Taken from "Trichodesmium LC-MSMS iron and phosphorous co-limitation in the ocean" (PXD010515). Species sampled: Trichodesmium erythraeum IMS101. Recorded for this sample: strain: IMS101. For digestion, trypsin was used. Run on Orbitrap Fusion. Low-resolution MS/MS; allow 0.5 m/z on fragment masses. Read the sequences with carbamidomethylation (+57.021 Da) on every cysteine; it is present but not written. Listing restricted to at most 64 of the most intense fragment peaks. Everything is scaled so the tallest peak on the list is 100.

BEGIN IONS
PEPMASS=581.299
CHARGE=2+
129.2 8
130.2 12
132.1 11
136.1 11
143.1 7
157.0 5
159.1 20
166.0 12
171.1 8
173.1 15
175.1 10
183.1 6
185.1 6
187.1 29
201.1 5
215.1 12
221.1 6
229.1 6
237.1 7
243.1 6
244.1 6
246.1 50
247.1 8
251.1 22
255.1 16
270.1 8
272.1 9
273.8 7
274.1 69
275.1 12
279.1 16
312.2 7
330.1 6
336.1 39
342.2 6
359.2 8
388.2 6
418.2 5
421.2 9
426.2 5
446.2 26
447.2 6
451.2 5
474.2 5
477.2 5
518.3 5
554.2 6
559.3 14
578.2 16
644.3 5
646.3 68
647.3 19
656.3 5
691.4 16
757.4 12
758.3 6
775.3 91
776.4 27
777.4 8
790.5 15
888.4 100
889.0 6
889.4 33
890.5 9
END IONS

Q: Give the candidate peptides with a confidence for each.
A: SWIESLSSPR
Estimated probability: 0.99

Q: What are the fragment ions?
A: y1-18 at 157.0, W immonium at 159.1, y1 at 175.1, a2 at 246.1, y2-17 at 255.1, y2 at 272.1, b2 at 274.1, y3-17 at 342.2, y3 or a3 at 359.2, y7^2 at 388.2, y4 at 446.2, y4+i at 447.2, y5 at 559.3, y6 at 646.3, y6+i at 647.3, y7-18 at 757.4, y7 at 775.3, y7+i at 776.4, y8 at 888.4

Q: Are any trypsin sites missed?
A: No, none.

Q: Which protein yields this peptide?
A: Sulfotransferase (Tery_2110, Q113H8), residues 85 to 94.